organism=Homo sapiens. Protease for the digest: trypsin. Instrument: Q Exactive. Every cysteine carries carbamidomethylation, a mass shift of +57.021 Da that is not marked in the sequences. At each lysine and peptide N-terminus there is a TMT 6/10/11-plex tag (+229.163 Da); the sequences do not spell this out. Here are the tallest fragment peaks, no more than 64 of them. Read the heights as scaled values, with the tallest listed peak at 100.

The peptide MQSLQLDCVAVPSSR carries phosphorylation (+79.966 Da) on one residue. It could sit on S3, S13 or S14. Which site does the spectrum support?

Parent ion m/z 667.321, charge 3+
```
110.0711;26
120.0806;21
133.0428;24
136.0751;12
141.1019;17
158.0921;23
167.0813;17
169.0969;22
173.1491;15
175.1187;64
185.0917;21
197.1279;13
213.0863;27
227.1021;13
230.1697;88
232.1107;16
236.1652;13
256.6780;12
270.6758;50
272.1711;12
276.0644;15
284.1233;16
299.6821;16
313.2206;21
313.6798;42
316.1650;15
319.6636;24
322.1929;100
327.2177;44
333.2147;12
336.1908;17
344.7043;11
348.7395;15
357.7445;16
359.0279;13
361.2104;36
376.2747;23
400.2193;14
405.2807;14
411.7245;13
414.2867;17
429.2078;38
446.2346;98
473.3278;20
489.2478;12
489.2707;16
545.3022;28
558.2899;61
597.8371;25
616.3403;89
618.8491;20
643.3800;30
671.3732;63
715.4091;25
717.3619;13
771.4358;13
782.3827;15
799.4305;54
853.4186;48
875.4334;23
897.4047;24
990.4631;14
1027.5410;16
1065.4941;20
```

Supporting ion data: y4 at 446.2346, y5 at 545.3022 and y6 at 616.3403. Fit: S3, not S13. y4 at 446.2346, y5 at 545.3022 and y6 at 616.3403 can be matched with the modification on S3, but not with it on S14. The modified residue is S3: MQS(ph)LQLDCVAVPSSR.

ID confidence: 0.99
Assigned peaks:
* 133.0428 = imm(C(cam))
* 158.0921 = y1-NH3
* 175.1187 = y1
* 230.1697 = cleaved tag
* 333.2147 = a1
* 361.2104 = b1
* 429.2078 = y4-NH3
* 446.2346 = y4
* 489.2707 = b2
* 545.3022 = y5
* 558.2899 = b3-H3PO4
* 616.3403 = y6
* 671.3732 = b4-H3PO4
* 715.4091 = y7
* 799.4305 = b5-H3PO4
* 875.4334 = y8
* 897.4047 = b5
* 990.4631 = y9
* 1027.5410 = b7-H3PO4